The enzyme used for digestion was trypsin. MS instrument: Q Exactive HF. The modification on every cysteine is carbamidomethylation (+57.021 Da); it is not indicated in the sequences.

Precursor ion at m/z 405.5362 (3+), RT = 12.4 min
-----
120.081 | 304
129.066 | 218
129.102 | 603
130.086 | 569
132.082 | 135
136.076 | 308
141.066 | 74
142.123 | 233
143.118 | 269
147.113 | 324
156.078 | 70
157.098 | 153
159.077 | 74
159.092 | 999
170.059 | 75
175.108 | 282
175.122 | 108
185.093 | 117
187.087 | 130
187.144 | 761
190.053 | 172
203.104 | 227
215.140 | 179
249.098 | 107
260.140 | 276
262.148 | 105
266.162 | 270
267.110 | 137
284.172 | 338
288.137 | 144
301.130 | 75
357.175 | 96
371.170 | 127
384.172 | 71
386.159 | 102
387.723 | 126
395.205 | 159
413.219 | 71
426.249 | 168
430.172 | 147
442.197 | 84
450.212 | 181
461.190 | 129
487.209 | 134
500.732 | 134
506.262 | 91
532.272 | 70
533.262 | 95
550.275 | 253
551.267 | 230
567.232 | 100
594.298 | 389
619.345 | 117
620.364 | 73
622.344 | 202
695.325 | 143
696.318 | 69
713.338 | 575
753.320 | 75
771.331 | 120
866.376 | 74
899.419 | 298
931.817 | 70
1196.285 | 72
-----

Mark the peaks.
- 147.113: y1
- 284.172: y2
- 413.219: y3
- 550.275: y4
- 713.338: y5
- 357.175: y5²⁺
- 899.419: y6
- 450.212: y6²⁺
- 500.732: y7²⁺
- 551.267: y8²⁺
- 215.140: b2
- 129.102: y1-H2O
- 130.086: y1-NH3
- 266.162: y2-H2O
- 395.205: y3-H2O
- 532.272: y4-H2O
- 695.325: y5-H2O
- 696.318: y5-NH3
- 187.144: a2
- 175.108: int(TT-CO)
- 185.093: int(TT-H2O)
- 203.104: int(TT)
- 249.098: int(HE-H2O)
- 260.140: int(TW-CO)
- 267.110: int(HE)
- 288.137: int(TW)
- 301.130: int(YH)
- 430.172: int(YHE)
- 487.209: int(WYH)
- 567.232: int(YHEH)
- 136.076: immonium Y
- 159.092: immonium W

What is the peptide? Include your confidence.
ITTWYHEHK
Match probability: 99%

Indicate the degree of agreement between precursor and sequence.
Computed m/z 405.5366, giving -1.0 ppm error.

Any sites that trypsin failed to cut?
No, none.

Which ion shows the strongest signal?
What appears at m/z 159.092 is immonium W, namely the immonium ion of tryptophan.